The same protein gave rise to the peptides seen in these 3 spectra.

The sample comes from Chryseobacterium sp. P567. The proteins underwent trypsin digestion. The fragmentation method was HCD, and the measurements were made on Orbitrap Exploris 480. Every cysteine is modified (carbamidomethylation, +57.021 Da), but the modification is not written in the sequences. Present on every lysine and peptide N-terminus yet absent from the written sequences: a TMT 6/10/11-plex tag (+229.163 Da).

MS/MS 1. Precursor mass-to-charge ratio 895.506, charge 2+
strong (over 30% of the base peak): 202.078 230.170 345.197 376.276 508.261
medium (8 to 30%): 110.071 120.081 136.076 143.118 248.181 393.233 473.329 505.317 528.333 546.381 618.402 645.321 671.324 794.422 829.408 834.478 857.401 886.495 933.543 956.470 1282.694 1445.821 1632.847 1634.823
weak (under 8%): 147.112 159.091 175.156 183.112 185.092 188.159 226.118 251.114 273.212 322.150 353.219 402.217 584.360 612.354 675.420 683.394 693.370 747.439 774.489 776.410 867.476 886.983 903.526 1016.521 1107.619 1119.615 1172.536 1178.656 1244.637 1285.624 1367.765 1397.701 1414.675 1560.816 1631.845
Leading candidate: N(deam)GPLAGFEVEGIK - 0.99
Peak assignments: Imm-F at 120.081, tag ion at 230.170, b1 at 345.197, y1 at 376.276, b2 at 402.217, y3 at 546.381, a4 at 584.360, b4 at 612.354, y4 at 675.420, b5 at 683.394, y5 at 774.489, parent-H2O++ at 886.495, parent-NH3++ at 886.983, y6 at 903.526, b8 at 1016.521, y8 at 1107.619, y9 at 1178.656, b10 at 1244.637, b12-NH3 at 1397.701, y12 at 1445.821

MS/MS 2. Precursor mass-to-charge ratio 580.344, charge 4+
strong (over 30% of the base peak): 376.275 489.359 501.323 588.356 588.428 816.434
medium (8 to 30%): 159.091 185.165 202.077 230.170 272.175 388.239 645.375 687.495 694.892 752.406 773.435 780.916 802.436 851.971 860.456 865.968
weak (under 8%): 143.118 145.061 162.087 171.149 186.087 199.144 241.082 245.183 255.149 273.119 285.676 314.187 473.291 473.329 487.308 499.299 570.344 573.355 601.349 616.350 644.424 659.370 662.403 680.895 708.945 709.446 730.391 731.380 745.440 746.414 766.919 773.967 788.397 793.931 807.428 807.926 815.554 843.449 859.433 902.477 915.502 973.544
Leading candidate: GTISGQEEKN(deam)GAVVIK - 0.99
Peak assignments: int(SG) at 145.061, int(VV-CO) at 171.149, int(GQ) at 186.087, int(VV) at 199.144, tag ion at 230.170, y2++ at 245.183, int(SGQ) at 273.119, y1 at 376.275, b2 at 388.239, int(KN(deam)) at 473.291, a3 at 473.329, int(EK) at 487.308, y2 at 489.359, b3 at 501.323, b4-H2O at 570.344, b4 at 588.356, y3 at 588.428, int(KN(deam)GA) at 601.349, int(EEK) at 616.350, y8++ at 644.424, b5 at 645.375, y4 at 687.495, b9++ at 694.892, y9++ at 708.945, y9++ M+1 at 709.446, int(EEKN(deam)) at 731.380, a6 at 745.440, b10++ at 752.406, b6 at 773.435, b11++ at 780.916, b12-H2O++ at 807.428, b12-NH3++ at 807.926, y6 at 815.554, b12++ at 816.434, b13++ at 865.968, b7 at 902.477, b14++ at 915.502

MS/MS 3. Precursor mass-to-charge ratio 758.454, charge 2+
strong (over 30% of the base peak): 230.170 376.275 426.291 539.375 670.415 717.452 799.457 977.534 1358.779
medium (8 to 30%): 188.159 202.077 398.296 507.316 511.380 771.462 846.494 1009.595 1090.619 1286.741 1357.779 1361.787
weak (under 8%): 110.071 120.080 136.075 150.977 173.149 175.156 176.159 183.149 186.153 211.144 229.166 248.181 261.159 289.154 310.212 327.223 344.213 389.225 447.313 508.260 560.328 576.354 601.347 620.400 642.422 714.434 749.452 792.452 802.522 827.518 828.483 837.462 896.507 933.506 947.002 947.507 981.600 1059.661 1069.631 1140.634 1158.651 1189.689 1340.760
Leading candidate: PVIMEPIMK - 0.99
Peak assignments: int(PI-CO) at 183.149, int(PI) at 211.144, tag ion at 230.170, b1 at 327.223, y1 at 376.275, a2 at 398.296, b2 at 426.291, y2 at 507.316, a3 at 511.380, b3 at 539.375, y3 at 620.400, a4 at 642.422, b4 at 670.415, y4 at 717.452, parent-H2O++ at 749.452, a5 at 771.462, b5 at 799.457, y5-H2O at 828.483, y5 at 846.494, b6 at 896.507, y6 at 977.534, a7 at 981.600, b7 at 1009.595, y7 at 1090.619, b8 at 1140.634, y8 at 1189.689

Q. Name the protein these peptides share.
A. Elongation factor G (fusA, A0A1Z3W7D5, Chryseobacterium indologenes).

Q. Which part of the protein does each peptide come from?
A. NGPLAGFEVEGIK (564-576), PVIMEPIMK (611-619), GTISGQEEKNGAVVIK (641-656).

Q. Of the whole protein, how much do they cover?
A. A total of 38 of 705 residues (5%).